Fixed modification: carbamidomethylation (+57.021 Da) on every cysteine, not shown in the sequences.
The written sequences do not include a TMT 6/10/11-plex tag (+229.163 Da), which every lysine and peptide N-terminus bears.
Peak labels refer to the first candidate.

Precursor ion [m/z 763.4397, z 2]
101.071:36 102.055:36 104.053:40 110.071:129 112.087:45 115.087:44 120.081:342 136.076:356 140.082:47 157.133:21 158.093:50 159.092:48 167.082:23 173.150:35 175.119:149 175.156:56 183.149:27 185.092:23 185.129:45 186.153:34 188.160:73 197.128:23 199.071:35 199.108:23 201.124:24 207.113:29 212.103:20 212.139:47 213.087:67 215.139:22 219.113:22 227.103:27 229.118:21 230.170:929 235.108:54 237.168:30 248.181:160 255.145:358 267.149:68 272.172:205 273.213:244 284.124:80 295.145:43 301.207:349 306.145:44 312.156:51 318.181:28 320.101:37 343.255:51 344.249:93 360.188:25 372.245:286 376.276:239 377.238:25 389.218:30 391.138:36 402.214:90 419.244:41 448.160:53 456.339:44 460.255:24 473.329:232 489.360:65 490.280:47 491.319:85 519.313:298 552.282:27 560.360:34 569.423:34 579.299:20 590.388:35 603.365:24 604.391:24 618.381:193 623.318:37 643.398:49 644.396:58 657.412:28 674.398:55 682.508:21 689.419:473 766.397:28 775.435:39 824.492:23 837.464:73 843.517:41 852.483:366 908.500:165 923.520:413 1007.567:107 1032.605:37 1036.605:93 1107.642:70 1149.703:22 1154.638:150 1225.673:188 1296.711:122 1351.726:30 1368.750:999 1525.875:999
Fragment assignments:
175.119 → y(1) +R
272.172 → y(2) +P
419.244 → y(3) +F
490.280 → y(4) +A
603.365 → y(5) +L
674.398 → y(6) +A
837.464 → y(7) +Y
908.500 → y(8) +A
1007.567 → y(9) +V
1154.638 → y(10) +F
1225.673 → y(11) +A
301.207 → b(1) +A
372.245 → b(2) +A
519.313 → b(3) +F
618.381 → b(4) +V
689.419 → b(5) +A
852.483 → b(6) +Y
923.520 → b(7) +A
1036.605 → b(8) +L
1107.642 → b(9) +A
158.093 → y(1)-NH3
255.145 → y(2)-NH3
402.214 → y(3)-NH3
273.213 → a(1)
344.249 → a(2)
491.319 → a(3)
590.388 → a(4)
824.492 → a(6)
1525.875 → precursor
157.133 → int AL-CO
185.129 → int AL
207.113 → int AY-CO
219.113 → int AF
235.108 → int AY
306.145 → int AYA
318.181 → int AFV
389.218 → int AFVA
112.087 → immonium R-NH3
120.081 → immonium F
136.076 → immonium Y
230.170 → intact tag
Assignment: AAFVAYALAFPR [99%]
Modifications: only the fixed ones
Share of listed intensity explained: 66%
Source protein: Nicotinate phosphoribosyltransferase (NAPRT, Q6XQN6)
Location: 270-281
Taxon: Homo sapiens
Observed mass: 1524.865 Da
Residues whose order the peaks leave open: none

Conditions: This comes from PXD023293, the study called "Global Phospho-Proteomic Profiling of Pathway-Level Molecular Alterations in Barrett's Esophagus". Sample species: Homo sapiens. Proteins were digested with trypsin. Spectrometer: Q Exactive HF-X. Where isotope peaks gave a fragment's charge, it was converted to its singly charged m/z.